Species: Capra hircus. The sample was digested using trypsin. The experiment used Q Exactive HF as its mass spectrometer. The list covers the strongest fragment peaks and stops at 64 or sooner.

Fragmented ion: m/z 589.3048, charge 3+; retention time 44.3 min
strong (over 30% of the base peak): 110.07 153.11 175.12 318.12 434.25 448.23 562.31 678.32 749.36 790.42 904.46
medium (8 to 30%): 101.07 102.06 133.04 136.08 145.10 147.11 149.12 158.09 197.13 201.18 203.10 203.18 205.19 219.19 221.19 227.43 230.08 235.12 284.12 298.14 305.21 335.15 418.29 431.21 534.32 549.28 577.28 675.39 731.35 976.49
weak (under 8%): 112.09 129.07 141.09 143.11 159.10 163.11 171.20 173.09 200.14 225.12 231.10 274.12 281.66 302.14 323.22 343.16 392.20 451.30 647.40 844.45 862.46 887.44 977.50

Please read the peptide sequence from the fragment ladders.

The 3+ precursor at m/z 589.3048 corresponds to a neutral mass of 1764.893 Da.

y ions read from the C-terminal end; the starting point is water plus a proton (19.018):
y1 175.12: +156.10 = R
y2 335.15: +160.03 = C(+57.02)
y3 448.23: +113.08 = L/I
y4 577.28: +129.05 = E
y5 678.32: +101.04 = T
y6 749.36: +71.04 = A
y7 862.46: +113.10 = L/I
y8 976.49: +114.03 = N
Gap from the last y ion to MH+: 789.41 = an unassigned stretch

b ladder, read from the N-terminal end, beginning with a proton (1.007):
b1 434.25: +433.24 = E with the terminal +304.21
b2 562.31: +128.06 = Q
b3 675.39: +113.08 = L/I
b4 790.42: +115.03 = D
b5 904.46: +114.04 = N

The spectrum matches (itraq8)-EQIDNLATELC(cam)R, whose calculated mass is 1764.898 Da. The steps do not tell L from I, so the letters chosen there are not shown by the ladders.

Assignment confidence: 0.99
Annotation: 175.12 -> y1+ | 335.15 -> y2+ | 448.23 -> y3+ | 577.28 -> y4+ | 678.32 -> y5+ | 749.36 -> y6+ | 862.46 -> y7+ | 976.49 -> y8+ | 434.25 -> b1+ | 562.31 -> b2+ | 675.39 -> b3+ | 790.42 -> b4+ | 904.46 -> b5+ | 158.09 -> y1-NH3+ | 318.12 -> y2-NH3+ | 431.21 -> y3-NH3+ | 731.35 -> y6-H2O+ | 887.44 -> b5-NH3+ | 534.32 -> a2+ | 647.40 -> a3+ | 173.09 -> int AT | 203.10 -> int TE-CO | 230.08 -> int DN | 231.10 -> int TE | 274.12 -> int LC(cam) | 284.12 -> int ATE-H2O | 302.14 -> int ATE | 343.16 -> int IDN | 101.07 -> Q immonium | 102.06 -> E immonium | 112.09 -> R-NH3 immonium | 133.04 -> C(cam) immonium